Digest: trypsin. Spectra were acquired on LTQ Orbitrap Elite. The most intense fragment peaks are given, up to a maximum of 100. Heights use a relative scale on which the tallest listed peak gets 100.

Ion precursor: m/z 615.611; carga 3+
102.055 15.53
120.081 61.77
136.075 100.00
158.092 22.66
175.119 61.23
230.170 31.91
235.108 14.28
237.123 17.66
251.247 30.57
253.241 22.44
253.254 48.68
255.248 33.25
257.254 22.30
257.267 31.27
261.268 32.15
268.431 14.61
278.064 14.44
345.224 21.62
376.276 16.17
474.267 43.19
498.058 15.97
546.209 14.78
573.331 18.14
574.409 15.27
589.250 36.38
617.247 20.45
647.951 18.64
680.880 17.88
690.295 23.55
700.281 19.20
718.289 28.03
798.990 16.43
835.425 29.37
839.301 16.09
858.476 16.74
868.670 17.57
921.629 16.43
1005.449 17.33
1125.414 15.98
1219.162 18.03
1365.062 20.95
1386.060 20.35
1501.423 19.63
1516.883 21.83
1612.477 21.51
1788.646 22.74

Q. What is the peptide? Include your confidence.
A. NRDC[+57.0215]ATYEDFVEGLR
Confidence: high, 99%

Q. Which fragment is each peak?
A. 102.055: Imm-E, 120.081: Imm-F, 136.075: Imm-Y, 158.092: y1-NH3, 175.119: y1, 345.224: y3, 474.267: y4, 546.209: b4, 573.331: y5, 589.250: a5, 617.247: b5, 690.295: a6, 700.281: b6-H2O, 718.289: b6, 835.425: y7, 1125.414: b9

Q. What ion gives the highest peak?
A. m/z: 136.075 | Ion: Imm-Y | Description: the immonium ion of tyrosine